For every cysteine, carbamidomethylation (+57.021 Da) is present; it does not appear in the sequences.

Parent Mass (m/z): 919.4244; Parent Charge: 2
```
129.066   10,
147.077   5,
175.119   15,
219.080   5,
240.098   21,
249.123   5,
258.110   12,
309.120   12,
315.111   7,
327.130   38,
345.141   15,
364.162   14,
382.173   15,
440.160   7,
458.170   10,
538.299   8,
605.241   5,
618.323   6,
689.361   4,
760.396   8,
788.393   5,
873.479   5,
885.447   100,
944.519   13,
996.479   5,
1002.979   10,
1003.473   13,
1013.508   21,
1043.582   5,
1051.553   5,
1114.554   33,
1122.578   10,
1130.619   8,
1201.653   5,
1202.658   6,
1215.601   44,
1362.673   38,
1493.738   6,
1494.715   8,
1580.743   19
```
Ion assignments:
- y1, 175.12
- y4, 538.30
- y6, 788.39
- y7, 885.45
- y8, 1013.51
- y9, 1114.55
- y10, 1215.60
- y11, 1362.67
- y13, 1580.74
- b2, 258.11
- b3, 345.14
- y8-NH3, 996.48
- b2-H2O, 240.10
- b3-H2O, 327.13
- b4-H2O, 458.17
- b5-H2O, 605.24
- int. SM, 219.08
- int. FT, 249.12
Candidate sequences:
1. EQSMFTTQPSYSYLR - 99%
Modified residues: none; Calculated monoisotopic mass: 1836.8352 Da; Precursor error: -0.5 ppm; Share of listed intensity explained: 69%; Order not shown by the fragments: E1-Q2, S10-Y11, S12-L14
Likely interfering peptide: CPGCCASVALAAGLSADR/2 at m/z 918.41, with b3 315.11, y6 618.32, y7 689.36, y8 760.40, y9 873.48, y10 944.52, y11 1043.58, y12 1130.62, y13 1201.65

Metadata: Cleaved with trypsin. Precursor fragmentation: HCD.